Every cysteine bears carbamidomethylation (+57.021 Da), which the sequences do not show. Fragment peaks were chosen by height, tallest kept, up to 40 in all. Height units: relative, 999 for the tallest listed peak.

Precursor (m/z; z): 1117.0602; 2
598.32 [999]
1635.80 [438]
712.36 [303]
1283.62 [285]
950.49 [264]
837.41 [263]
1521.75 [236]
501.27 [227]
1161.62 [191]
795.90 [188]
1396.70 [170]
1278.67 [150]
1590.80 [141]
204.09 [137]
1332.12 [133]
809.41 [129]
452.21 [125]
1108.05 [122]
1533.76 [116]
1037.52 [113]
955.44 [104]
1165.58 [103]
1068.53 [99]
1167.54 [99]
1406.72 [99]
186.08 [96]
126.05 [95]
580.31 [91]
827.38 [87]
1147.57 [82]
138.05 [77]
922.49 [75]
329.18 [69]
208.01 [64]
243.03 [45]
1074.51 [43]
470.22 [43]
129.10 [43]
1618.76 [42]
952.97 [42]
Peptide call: LSQLEEHLSQLQDNPPQEK
Confidence: 99%
Modified residues: none | Chemical formula: C95H153N27O35 | Intensity explained: 78% | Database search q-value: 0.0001 | Protein match: Nuclear mitotic apparatus protein 1 (NUMA1, Q14980) | Species: Homo sapiens | Precursor neutral mass: 2232.106 Da | Order taken from the database: L1-Q3, L4-E6, P16-K19
Labelled peaks:
598.32 [999] "y5"
1635.80 [438] "b14"
712.36 [303] "y6"
1283.62 [285] "y11"
950.49 [264] "b8"
837.41 [263] "b7"
1521.75 [236] "b13"
501.27 [227] "y4"
1161.62 [191] "unknown"
795.90 [188] "unknown"
1396.70 [170] "y12"
1278.67 [150] "b11"
1590.80 [141] "unknown"
204.09 [137] "unknown"
1332.12 [133] "unknown"
809.41 [129] "a7"
452.21 [125] "PPQE internal"
1108.05 [122] "parent-H2O 2+"
1533.76 [116] "y13"
1037.52 [113] "b9"
955.44 [104] "y8"
1165.58 [103] "b10"
1068.53 [99] "y9"
1167.54 [99] "unknown"
1406.72 [99] "b12"
186.08 [96] "unknown"
126.05 [95] "unknown"
580.31 [91] "y5-H2O"
827.38 [87] "y7"
1147.57 [82] "b10-H2O"
138.05 [77] "unknown"
922.49 [75] "a8"
329.18 [69] "b3"
208.01 [64] "unknown"
243.03 [45] "unknown"
1074.51 [43] "unknown"
470.22 [43] "unknown"
129.10 [43] "y1-H2O"
1618.76 [42] "b14-NH3"
952.97 [42] "y16 2+"

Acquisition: Sample from Homo sapiens. Protein cleavage by trypsin. Acquisition: HCD on Q Exactive.